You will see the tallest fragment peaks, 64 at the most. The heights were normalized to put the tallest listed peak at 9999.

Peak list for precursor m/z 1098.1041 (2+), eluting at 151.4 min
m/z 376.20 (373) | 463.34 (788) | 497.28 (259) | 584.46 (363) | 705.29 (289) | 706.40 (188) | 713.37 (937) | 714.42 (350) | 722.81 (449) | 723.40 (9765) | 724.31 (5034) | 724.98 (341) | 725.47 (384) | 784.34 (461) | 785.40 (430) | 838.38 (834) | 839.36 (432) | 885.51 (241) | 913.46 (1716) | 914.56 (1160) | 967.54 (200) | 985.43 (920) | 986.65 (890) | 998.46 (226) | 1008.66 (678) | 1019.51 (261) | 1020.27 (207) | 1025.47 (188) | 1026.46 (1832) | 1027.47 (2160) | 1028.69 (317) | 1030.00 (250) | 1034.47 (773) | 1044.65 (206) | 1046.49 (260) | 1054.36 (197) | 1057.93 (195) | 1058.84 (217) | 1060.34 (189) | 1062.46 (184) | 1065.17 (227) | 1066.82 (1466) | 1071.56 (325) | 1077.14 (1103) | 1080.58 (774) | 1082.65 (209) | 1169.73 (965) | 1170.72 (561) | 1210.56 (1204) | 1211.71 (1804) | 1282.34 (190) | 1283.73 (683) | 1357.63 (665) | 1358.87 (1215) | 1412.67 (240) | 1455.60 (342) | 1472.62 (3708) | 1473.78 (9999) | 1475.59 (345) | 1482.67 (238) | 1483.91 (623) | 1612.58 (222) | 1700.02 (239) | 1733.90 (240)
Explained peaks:
- 723.40: y4
- 724.31: y4 isotope
- 1472.62: b12
- 1026.46: b8
- 913.46: b7
- 1210.56: b10
- 914.56: b7 isotope
- 1169.73: y8
- 713.37: b5
- 985.43: y6
- 838.38: y5
- 463.34: y2
- 1357.63: b11
- 1170.72: y8 isotope
- 784.34: b6
- 839.36: y5 isotope
- 376.20: y1
- 714.42: b5 isotope
- 705.29: y4-H2O
- 497.28: b3
- 885.51: a7
- 1482.67: y11
- 998.46: a8
- 967.54: y6-H2O
Top hit: [TMT6plex]-GPLSEAELALFDPYSK[TMT6plex] [confident]
Modifications: a TMT 6/10/11-plex tag on the N-terminus and a TMT 6/10/11-plex tag on K16
Molecular formula: C96[13C]8H161N19[15N]2O30
Intensity explained: 53%
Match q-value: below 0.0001
Protein: Sorting nexin-15 (Snx15, Q91WE1)
Stretches of unproven order: G1-L3, S4-E5, A9-L10, P13-Y14

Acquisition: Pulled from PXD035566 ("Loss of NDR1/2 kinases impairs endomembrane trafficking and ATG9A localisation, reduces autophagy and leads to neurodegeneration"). Taxonomy: Mus musculus. The sample: strain: C57BL/6J background; material: hippocampus; time: postnatal day 20; extract: total proteome (phospho-enrichment flow-through), high-pH reversed-phase fraction; tmt mix: 5 control and 5 Ndr1/2 double knockout hippocampi; fraction: high-pH fraction 4. Proteolysis: trypsin. Instrument: Orbitrap Eclipse (fragmentation by CID). MS2 resolution: low (0.5 m/z tolerance).